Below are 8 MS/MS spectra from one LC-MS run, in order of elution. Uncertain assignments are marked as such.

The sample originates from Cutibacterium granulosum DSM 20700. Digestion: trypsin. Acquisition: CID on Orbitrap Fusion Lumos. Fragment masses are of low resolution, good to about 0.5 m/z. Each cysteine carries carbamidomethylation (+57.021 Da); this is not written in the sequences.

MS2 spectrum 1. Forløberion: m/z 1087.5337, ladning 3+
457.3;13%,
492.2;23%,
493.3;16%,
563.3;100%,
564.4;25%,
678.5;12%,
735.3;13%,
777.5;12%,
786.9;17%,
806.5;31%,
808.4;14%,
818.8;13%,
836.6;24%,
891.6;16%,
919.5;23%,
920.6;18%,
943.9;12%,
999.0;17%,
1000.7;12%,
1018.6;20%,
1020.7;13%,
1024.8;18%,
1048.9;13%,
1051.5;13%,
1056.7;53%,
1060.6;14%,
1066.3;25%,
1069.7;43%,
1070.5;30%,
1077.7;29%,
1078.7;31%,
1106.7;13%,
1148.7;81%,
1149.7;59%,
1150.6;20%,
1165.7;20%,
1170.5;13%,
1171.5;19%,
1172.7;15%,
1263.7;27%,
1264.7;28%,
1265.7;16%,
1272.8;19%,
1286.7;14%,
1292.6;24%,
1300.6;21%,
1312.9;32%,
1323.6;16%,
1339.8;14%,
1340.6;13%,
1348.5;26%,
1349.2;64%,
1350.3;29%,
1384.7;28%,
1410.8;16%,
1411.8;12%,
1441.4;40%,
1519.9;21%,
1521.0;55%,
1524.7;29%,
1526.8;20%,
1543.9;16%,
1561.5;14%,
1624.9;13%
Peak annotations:
- 492.2: b5
- 563.3: b6
- 564.4: b6 iso1
- 678.5: y6
- 806.5: y8
- 818.8: b16++ or b24+++
- 891.6: a10
- 919.5: y9 or b10
- 999.0: b19++
- 1018.6: b11
- 1020.7: y10
- 1060.6: y11-NH3
- 1077.7: y11
- 1148.7: y12
- 1149.7: y12 iso1
- 1165.7: b12
- 1170.5: y22++ or b23++
- 1263.7: y13
- 1410.8: y14
- 1411.8: y14 iso1
- 1524.7: y15
Sequences that fit:
1) LGAHLAPGTTVM[+15.9949]HEGFVNFN[+0.9840]AGTLGASMVEGR with an M+2 precursor (75%)
2) LGAHLAPGTTVM[+15.9949]HEGFVN[+0.9840]FNAGTLGASMVEGR with an M+2 precursor (15%)

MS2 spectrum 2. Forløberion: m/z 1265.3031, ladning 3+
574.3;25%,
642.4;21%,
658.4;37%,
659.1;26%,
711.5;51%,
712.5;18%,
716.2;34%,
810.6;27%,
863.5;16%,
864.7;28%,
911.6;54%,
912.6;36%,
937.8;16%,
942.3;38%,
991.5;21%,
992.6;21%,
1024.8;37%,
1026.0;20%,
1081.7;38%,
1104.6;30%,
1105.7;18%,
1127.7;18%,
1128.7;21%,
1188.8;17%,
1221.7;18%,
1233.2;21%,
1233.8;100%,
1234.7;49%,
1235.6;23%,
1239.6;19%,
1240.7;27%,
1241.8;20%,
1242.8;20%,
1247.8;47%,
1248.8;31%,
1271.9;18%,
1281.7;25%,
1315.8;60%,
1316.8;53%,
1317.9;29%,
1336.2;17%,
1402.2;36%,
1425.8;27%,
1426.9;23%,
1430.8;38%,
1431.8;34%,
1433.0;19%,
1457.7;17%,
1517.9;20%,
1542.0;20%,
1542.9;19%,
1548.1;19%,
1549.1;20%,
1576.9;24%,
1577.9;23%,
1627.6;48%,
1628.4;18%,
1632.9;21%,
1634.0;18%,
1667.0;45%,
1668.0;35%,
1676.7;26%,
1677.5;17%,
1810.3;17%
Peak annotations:
- 574.3: y5
- 642.4: b6
- 658.4: y12++
- 711.5: y6
- 712.5: y6 iso1
- 716.2: y13++
- 810.6: y7
- 911.6: y8
- 912.6: y8 iso1
- 991.5: b9
- 1024.8: y9
- 1026.0: y9 iso1
- 1081.7: y20++
- 1104.6: b10
- 1105.7: b10 iso1
- 1233.8: b11
- 1234.7: b11 iso1
- 1239.6: b23++
- 1240.7: y11-H2O
- 1271.9: y24-H2O++
- 1315.8: y12
- 1316.8: y12 iso1
- 1336.2: y25-H2O++
- 1430.8: y13
- 1431.8: y13 iso1
- 1542.0: b29++
- 1548.1: y28++
- 1632.9: y15
- 1634.0: y15 iso1
- 1676.7: y31++
- 1810.3: b34++
Sequences that fit:
1) KLAEVTGYEIEPADDLIESSSDN[+0.9840]GAYITVHSAIKR with an M+1 precursor (90%)

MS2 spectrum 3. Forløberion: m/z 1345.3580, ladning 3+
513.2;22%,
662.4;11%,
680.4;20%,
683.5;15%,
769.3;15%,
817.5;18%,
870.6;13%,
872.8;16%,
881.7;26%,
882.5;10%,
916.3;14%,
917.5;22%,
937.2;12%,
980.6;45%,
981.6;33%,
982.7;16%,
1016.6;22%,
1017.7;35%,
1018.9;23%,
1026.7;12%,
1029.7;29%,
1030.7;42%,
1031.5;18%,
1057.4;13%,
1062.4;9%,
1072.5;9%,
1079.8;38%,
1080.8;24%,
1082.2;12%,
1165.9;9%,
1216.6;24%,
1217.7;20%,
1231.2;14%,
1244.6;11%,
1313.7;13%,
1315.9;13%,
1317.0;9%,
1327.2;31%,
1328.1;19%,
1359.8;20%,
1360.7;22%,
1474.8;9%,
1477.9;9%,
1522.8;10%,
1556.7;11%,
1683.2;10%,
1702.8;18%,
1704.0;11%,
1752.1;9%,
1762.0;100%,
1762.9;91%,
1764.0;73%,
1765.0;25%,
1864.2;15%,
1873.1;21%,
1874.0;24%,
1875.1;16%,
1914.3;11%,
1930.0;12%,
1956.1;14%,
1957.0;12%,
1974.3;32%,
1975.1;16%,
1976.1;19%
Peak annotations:
- 662.4: y5-H2O
- 680.4: y5
- 769.3: b7
- 817.5: y6
- 881.7: y14++
- 980.6: y7
- 981.6: y7 iso1
- 1026.7: b19-H2O++
- 1029.7: b9
- 1079.8: y8
- 1165.9: y20++
- 1216.6: y9
- 1217.7: y9 iso1
- 1244.6: b11
- 1315.9: y10
- 1317.0: y10 iso1
- 1702.8: y30++
- 1762.0: y14
- 1762.9: y14 iso1
- 1956.1: b18-NH3
- 1957.0: b18-NH3 iso1
Sequences that fit:
1) IRQDNAAFLSQNITEAVTPTVPEGYVHVYHQYTIR with an M+3 precursor (60%)
2) IRQDNAAFLSQN[+0.9840]ITEAVTPTVPEGYVHVYHQYTIR with an M+2 precursor (20%)
3) IRQDN[+0.9840]AAFLSQNITEAVTPTVPEGYVHVYHQYTIR with an M+2 precursor (10%)
The 1 Da shift has two readings: isotope or deamidation.

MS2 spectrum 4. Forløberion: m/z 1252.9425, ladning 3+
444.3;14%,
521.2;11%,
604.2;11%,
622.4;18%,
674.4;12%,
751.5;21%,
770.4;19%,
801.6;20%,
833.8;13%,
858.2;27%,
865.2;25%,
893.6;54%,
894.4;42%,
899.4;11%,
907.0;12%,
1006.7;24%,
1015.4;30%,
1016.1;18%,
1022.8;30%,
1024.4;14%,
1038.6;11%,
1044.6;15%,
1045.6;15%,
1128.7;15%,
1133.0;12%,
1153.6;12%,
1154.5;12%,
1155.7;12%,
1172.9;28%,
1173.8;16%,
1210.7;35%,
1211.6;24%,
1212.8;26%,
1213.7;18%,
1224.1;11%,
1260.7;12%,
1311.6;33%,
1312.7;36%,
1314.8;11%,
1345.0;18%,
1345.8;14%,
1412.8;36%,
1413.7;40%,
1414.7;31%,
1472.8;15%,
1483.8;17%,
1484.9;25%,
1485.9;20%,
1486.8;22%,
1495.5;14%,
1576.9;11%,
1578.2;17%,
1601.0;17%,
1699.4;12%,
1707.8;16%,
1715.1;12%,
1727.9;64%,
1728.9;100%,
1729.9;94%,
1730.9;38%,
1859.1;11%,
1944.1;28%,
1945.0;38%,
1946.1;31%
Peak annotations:
- 444.3: y4
- 622.4: b5
- 751.5: b6-H2O
- 801.6: b13++
- 858.2: b14++
- 893.6: y8
- 1006.7: b17-H2O++ or b27-H2O+++
- 1128.7: b19-H2O++
- 1153.6: y10
- 1210.7: y11
- 1211.6: y11 iso1
- 1224.1: b21++
- 1311.6: y12
- 1412.8: y13
- 1483.8: y14
- 1715.1: b14
- 1727.9: y16
- 1944.1: y18
- 1945.0: y18 iso1
Sequences that fit:
1) TLDEYFPN[+0.9840]KVHQQIVSEPFATTGMEGNYDVVAR (50%)
2) TLDEYFPNKVHQQIVSEPFATTGMEGNYDVVAR with an M+1 precursor (35%)
The 1 Da shift has two readings: isotope or deamidation.

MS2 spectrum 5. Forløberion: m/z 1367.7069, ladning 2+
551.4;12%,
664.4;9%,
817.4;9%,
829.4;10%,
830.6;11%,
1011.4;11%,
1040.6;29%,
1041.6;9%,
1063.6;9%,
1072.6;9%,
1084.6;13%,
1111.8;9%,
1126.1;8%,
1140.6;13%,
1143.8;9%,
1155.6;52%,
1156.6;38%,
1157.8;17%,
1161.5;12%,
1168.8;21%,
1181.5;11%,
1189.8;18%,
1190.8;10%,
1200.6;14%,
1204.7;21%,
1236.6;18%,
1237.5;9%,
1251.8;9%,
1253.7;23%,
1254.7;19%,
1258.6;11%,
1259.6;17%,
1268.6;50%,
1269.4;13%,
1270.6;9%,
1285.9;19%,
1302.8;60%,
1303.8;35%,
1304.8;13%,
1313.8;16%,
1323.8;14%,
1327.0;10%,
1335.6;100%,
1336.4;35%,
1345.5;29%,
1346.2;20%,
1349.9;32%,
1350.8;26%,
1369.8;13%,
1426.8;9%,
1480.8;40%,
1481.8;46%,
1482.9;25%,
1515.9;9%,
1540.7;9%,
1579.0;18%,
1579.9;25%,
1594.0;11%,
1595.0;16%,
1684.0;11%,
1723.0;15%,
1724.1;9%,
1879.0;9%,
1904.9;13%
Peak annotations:
- 551.4: y5
- 664.4: y6
- 1011.4: b9
- 1063.6: y18++
- 1084.6: y9
- 1140.6: b10
- 1155.6: y10
- 1156.6: y10 iso1
- 1236.6: b11-NH3
- 1237.5: b11-NH3 iso1
- 1253.7: b11
- 1254.7: b11 iso1
- 1268.6: y22++
- 1480.8: y13
- 1481.8: y13 iso1
- 1579.0: b14
- 1594.0: y14
- 1723.0: y15
- 1724.1: y15 iso1
Sequences that fit:
1) TPKPLAQM[+15.9949]QEILPDAYEQLTATMK with an M+1 precursor (85%)

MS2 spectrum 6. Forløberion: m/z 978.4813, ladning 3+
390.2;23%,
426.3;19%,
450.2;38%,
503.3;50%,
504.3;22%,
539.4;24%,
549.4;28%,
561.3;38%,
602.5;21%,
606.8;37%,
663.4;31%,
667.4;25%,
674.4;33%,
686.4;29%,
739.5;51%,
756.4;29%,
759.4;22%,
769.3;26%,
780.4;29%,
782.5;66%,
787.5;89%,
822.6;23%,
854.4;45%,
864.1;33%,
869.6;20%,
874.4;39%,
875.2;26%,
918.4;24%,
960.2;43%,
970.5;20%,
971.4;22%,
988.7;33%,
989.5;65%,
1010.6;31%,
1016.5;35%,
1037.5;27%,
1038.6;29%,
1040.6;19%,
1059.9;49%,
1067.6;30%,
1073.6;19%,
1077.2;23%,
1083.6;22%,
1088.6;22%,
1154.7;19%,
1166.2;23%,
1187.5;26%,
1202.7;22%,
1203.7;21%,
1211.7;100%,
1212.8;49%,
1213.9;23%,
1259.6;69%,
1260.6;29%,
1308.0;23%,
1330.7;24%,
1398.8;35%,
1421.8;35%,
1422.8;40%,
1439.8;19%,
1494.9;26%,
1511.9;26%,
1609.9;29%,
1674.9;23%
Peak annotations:
- 426.3: b4
- 450.2: y4
- 539.4: b5
- 549.4: y5
- 606.8: b12++
- 667.4: b7
- 686.4: y6
- 756.4: b15++ or y21+++
- 759.4: y14-H2O++
- 780.4: y22+++
- 782.5: b8
- 787.5: y7
- 822.6: b9-NH3
- 874.4: y8
- 970.5: b10
- 971.4: y9-H2O
- 989.5: y9
- 1083.6: b11
- 1088.6: y10
- 1202.7: y11
- 1203.7: y11 iso1
- 1259.6: y12
- 1260.6: y12 iso1
- 1398.8: b14
- 1422.8: y13
- 1511.9: b15
- 1674.9: b16
Sequences that fit:
1) RLGVIGAN[+0.9840]GMIEADIYGNVN[+0.9840]STHVMGSR (90%)

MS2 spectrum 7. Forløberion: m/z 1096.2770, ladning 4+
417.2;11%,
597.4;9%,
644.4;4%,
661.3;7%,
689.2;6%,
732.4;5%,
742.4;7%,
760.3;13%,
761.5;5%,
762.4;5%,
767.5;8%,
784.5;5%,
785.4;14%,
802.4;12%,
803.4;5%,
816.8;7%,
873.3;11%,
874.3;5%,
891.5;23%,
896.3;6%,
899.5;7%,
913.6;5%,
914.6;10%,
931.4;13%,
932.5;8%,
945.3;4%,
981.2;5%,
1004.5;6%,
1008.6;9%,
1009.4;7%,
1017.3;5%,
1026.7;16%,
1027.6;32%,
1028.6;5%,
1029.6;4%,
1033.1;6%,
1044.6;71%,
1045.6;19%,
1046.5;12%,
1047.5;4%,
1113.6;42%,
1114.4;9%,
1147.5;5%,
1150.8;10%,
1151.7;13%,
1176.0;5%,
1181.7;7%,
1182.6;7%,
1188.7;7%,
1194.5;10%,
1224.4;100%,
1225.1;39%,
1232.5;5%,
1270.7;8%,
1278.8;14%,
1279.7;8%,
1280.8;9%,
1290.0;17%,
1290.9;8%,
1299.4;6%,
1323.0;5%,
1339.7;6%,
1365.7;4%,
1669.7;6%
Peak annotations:
- 417.2: b4
- 760.3: y6-H2O
- 761.5: y6-H2O iso1
- 785.4: b8-NH3
- 802.4: b8
- 803.4: b8 iso1
- 931.4: b9
- 932.5: b9 iso1
- 1027.6: b10-NH3 or y9-H2O
- 1033.1: y18++
- 1044.6: b10
- 1176.0: y21++
- 1194.5: y32+++
- 1224.4: y22++
- 1270.7: b12
- 1290.0: y23++
- 1339.7: y24++
Sequences that fit:
1) TTDVTGNIELPEGTEM[+15.9949]VMPGDNTTMSVHLIHPVAMEEQ[+0.9840]LK (85%)

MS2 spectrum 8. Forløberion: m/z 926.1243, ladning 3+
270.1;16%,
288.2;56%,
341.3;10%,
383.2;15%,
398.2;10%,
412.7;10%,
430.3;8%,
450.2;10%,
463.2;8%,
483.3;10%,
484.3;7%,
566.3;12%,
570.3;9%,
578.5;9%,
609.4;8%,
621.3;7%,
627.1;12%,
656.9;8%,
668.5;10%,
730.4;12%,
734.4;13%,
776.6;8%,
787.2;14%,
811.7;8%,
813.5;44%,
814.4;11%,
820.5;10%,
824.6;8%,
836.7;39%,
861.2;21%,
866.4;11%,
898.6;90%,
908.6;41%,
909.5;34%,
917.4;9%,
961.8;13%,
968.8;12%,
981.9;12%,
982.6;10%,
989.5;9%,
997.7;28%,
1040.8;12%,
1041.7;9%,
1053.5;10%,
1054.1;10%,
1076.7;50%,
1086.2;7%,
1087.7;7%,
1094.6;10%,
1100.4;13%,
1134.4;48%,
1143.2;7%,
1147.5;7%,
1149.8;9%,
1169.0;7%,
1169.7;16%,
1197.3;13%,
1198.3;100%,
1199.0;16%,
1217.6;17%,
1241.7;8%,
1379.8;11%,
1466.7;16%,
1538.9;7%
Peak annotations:
- 270.1: b3
- 383.2: b4
- 450.2: y4
- 483.3: a6
- 621.3: b13++
- 787.2: y7
- 813.5: b9
- 814.4: b9 iso1
- 836.7: y24+++
- 861.2: y16++
- 908.6: b10-H2O
- 982.6: y18++
- 989.5: y9
- 1076.7: y20++
- 1169.0: y22++
- 1197.3: y23++
- 1241.7: b13
Sequences that fit:
1) LGVIGANGMIEADIYGNVN[+0.9840]STHVMGSR (45%)
2) LGVIGANGMIEADIYGN[+0.9840]VNSTHVMGSR (30%)
3) LGVIGANGMIEADIYGNVNSTHVMGSR with an M+1 precursor (5%)